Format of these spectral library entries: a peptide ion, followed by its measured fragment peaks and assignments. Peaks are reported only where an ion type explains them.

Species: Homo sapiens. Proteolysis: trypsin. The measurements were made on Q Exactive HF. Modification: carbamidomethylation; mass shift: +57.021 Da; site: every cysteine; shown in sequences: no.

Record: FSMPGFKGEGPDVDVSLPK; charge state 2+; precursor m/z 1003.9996
- mass=120.081, height=15 = F immonium
- mass=129.103, height=32 = y(1)-H2O
- mass=147.113, height=17 = y(1)
- mass=155.082, height=9 = int. PG
- mass=226.156, height=17 = y(2)-H2O
- mass=244.166, height=100 = y(2)
- mass=302.151, height=11 = int. PGF
- mass=348.138, height=8 = b(3)-H2O
- mass=357.250, height=8 = y(3)
- mass=430.246, height=18 = int. PGFK
- mass=444.284, height=10 = y(4)
- mass=543.353, height=9 = y(5)
- mass=616.310, height=7 = int. PGFKGE
- mass=670.854, height=6 = y(13)^2+
- mass=732.834, height=6 = b(14)^2+
- mass=757.442, height=5 = y(7)
- mass=821.432, height=39 = y(16)^2+
- mass=886.952, height=6 = y(17)^2+
- mass=981.449, height=7 = b(9)
- mass=995.497, height=7 = precursor-NH3^2+
- mass=1026.551, height=12 = y(10)
- mass=1212.612, height=21 = y(12)
- mass=1250.556, height=5 = b(12)
- mass=1340.707, height=13 = y(13)
- mass=1464.669, height=8 = b(14)
- mass=1641.858, height=8 = y(16)
- mass=1763.837, height=6 = b(17)
Assignment confidence: 99%